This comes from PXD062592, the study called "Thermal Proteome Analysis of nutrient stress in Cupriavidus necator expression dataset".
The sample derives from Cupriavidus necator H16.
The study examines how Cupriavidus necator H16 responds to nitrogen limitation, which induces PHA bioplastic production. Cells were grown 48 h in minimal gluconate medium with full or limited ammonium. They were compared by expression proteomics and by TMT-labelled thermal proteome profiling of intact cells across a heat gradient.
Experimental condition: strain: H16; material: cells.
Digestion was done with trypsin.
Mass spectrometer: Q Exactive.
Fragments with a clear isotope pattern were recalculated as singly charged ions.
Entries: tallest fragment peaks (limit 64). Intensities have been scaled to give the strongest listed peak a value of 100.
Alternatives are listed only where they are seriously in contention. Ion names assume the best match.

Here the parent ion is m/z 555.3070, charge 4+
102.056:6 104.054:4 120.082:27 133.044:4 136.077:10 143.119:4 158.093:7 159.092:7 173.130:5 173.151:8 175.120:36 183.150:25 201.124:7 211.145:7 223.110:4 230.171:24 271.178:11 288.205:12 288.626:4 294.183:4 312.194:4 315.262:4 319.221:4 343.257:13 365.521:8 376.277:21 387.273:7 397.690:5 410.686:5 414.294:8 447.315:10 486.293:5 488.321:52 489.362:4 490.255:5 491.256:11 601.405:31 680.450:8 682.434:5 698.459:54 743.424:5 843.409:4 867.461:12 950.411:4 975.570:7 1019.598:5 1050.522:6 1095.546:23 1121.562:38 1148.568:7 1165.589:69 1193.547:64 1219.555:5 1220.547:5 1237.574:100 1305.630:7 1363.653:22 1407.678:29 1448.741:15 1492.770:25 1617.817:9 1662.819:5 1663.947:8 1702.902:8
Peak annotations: 158.093 [y1-NH3], 173.130 [internal-TV-CO], 175.120 [y1], 183.150 [internal-LP-CO], 201.124 [internal-TV], 211.145 [internal-LP], 230.171 [whole tag], 271.178 [y2-NH3], 288.205 [y2], 294.183 [internal-PLT-H2O], 312.194 [internal-PLT], 315.262 [a1], 343.257 [b1], 387.273 [y3], 414.294 [b2], 488.321 [y4], 601.405 [y5], 680.450 [y6-H2O], 698.459 [y6], 743.424 [b6], 1219.555 [b10-H2O], 1220.547 [b10-NH3], 1237.574 [b10], 1407.678 [b12], 1617.817 [b14]
Possible identities: {"[+229.1629]-LATGGNLNNDIGLPLTVLR plus a calcium ion in place of two protons (+37.947 Da), site not determined": "90%"}
From protein: UDP-N-acetylmuramoyl-tripeptide--D-alanyl-D-alanine ligase (murF, Q0K6M0) | Position in protein: 137-155